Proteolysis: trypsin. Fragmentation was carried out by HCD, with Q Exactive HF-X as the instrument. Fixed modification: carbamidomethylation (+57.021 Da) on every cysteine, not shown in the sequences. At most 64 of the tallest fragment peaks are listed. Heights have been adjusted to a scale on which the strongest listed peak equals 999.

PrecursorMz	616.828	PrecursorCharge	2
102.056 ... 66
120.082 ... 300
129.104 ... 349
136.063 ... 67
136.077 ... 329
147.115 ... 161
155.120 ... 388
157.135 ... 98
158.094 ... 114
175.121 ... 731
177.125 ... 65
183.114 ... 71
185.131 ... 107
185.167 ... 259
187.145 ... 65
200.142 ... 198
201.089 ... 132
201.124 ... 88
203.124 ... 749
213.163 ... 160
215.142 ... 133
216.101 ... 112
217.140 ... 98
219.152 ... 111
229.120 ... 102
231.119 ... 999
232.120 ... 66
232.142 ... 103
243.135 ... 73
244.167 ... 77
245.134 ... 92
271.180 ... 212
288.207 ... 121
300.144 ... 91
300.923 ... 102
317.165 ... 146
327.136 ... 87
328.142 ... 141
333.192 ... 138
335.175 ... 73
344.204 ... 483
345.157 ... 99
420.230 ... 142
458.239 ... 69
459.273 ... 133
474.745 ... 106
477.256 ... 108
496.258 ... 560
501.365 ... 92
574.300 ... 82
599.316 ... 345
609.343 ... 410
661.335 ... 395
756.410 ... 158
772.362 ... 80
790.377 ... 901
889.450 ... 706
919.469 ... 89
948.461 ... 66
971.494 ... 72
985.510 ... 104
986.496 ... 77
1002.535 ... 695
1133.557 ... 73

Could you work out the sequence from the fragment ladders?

The precursor's neutral mass is 1231.641 Da, given m/z 616.828 and charge 2+.

The y-ion series, read from the C-terminus, with a start of 19.018 (water plus a proton):
y1 175.121: +156.103 = R
y2 232.142: +57.021 = G
y4 459.273: +227.131 = a gap that could be A + R, or L/I + N, or Q + V
y5 574.300: +115.027 = D
y6 661.335: +87.035 = S
y7 790.377: +129.042 = E
y8 889.450: +99.073 = V
y9 1002.535: +113.085 = L/I
MH+ minus the last y ion: 230.11 = a gap that could be M + V

Reading from the N-terminal end, the b series starts at a proton (1.007):
b2 231.119: +230.112 = a gap that could be M + V
b3 344.204: +113.085 = L/I

Combined: (230.112 Da)LVESD(227.131 Da)GR. These steps give only the mass of each gap. Each L may be isoleucine.

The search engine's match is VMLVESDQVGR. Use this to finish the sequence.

230.112 Da is VM, whose residues add up to 230.109.
227.131 Da is QV, whose residues add up to 227.127.
Its calculated mass is 1231.623 Da, and the precursor gives 1231.641.

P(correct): 0.99
Fragment matches:
* 175.121 = y1
* 232.142 = y2
* 459.273 = y4
* 574.300 = y5
* 661.335 = y6
* 790.377 = y7
* 889.450 = y8
* 1002.535 = y9
* 231.119 = b2
* 344.204 = b3
* 158.094 = y1-NH3
* 772.362 = y7-H2O
* 985.510 = y9-NH3
* 203.124 = a2
* 185.167 = internal-LV-CO
* 201.124 = internal-VE-CO
* 213.163 = internal-LV
* 217.140 = internal-ML-CO
* 229.120 = internal-VE
* 245.134 = internal-ML
* 102.056 = immonium E